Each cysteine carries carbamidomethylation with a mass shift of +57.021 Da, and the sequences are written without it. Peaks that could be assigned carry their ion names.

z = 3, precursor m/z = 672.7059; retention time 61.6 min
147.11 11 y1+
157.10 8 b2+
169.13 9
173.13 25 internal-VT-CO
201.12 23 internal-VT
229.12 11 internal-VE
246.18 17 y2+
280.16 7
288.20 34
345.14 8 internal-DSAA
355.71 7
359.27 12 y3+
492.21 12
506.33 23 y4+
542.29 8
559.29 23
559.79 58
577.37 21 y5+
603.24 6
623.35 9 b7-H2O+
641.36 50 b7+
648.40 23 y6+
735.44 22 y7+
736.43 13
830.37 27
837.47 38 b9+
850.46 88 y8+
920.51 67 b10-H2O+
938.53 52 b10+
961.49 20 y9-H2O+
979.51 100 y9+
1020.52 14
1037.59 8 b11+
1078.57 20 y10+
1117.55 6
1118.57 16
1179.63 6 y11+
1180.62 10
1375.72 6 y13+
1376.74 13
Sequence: VGLGDKAPVTVEDSAAFIVK (confidence 0.99)
Mods: none
Molecular formula: C91H150N22O29
Calculated mass: 2015.0939 Da
Precursor mass error: +1.0 ppm
Explained intensity: 72%
Bonds covered: 13 of 19
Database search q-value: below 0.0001
Organism: Sordaria macrospora
Measured neutral mass: 2015.096 Da

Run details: The material is from Sordaria macrospora. Sample conditions: strain: R19027 (wild type); genotype: wild type; genome: PRJNA391581; material: mycelium; time: 7 days; medium: BMM liquid medium; method: trypsin digestion, pH 8. Proteolysis: trypsin.